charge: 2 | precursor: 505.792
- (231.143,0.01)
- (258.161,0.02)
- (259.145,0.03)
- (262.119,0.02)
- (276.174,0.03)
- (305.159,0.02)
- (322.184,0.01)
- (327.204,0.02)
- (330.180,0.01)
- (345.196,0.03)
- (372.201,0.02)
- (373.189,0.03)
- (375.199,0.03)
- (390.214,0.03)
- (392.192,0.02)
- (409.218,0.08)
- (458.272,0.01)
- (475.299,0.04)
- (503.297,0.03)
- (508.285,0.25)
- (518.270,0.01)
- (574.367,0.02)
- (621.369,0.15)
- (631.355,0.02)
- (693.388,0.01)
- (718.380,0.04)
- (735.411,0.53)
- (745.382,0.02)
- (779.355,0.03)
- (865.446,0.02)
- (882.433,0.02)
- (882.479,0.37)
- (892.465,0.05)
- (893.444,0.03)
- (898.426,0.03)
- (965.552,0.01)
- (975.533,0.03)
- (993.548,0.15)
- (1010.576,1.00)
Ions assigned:
y2 +FR	322.184
y3 +S	409.218
y4 +V	508.285
y5 +I	621.369
y6 +N	735.411
y7 +F	882.479
b2 +KF	276.174
b3 +N	390.214
b4 +I	503.297
y2-NH3	305.159
y3-NH3	392.192
y6-NH3	718.380
y7-NH3	865.446
b2-H2O	258.161
b2-NH3	259.145
b3-H2O	372.201
b3-NH3	373.189
a4	475.299
p	1010.576
internal FN	262.119
internal FNI	375.199
Peptide: KFNIVSFR (prob. 99%)
Calculated mass: 1009.5709 Da
Matched intensity: 84%
Cleavages seen: 6 of 7

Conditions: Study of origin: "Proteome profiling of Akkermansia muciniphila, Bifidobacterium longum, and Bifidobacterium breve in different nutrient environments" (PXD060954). The specimen is from Akkermansia muciniphila ATCC BAA-835. Conditions of this sample: strain: ATCC BAA-835; treatment: monoculture; medium: BHI base medium; material: cell pellet; time: 24 h. For digestion, trypsin was used. Note that the instrument was timsTOF Pro.